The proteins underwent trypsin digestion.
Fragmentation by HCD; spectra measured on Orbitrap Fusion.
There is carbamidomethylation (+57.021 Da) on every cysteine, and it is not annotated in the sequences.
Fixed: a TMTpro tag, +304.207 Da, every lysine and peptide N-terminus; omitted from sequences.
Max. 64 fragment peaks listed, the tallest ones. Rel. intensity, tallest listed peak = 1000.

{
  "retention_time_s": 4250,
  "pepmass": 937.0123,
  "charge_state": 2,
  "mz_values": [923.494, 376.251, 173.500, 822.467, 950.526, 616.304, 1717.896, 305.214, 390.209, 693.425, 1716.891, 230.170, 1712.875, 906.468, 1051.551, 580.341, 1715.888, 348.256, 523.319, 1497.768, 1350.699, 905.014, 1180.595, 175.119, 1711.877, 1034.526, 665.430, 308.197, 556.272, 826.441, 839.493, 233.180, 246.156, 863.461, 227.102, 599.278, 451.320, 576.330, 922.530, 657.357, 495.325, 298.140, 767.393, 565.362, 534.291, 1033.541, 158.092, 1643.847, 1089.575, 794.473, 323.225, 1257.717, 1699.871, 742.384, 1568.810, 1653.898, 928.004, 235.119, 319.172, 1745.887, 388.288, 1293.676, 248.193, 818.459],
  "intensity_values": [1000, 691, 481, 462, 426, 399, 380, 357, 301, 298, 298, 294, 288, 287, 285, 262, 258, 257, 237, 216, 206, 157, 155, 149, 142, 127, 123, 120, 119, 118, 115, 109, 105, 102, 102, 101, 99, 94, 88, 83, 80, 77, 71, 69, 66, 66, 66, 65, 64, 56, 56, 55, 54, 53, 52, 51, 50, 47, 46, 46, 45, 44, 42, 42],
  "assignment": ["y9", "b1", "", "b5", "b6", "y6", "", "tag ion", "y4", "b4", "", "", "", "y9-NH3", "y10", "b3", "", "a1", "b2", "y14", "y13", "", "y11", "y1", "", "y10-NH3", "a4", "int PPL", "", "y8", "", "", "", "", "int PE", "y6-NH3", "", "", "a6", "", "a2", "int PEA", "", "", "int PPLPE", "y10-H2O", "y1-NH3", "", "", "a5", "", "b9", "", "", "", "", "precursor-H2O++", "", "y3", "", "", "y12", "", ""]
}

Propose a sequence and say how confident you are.
AFGLEQPPLPEASGR
Estimated probability: 99%

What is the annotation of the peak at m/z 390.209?
It is y4 at m/z 390.209: the last 4 residues (ASGR), charge 1+.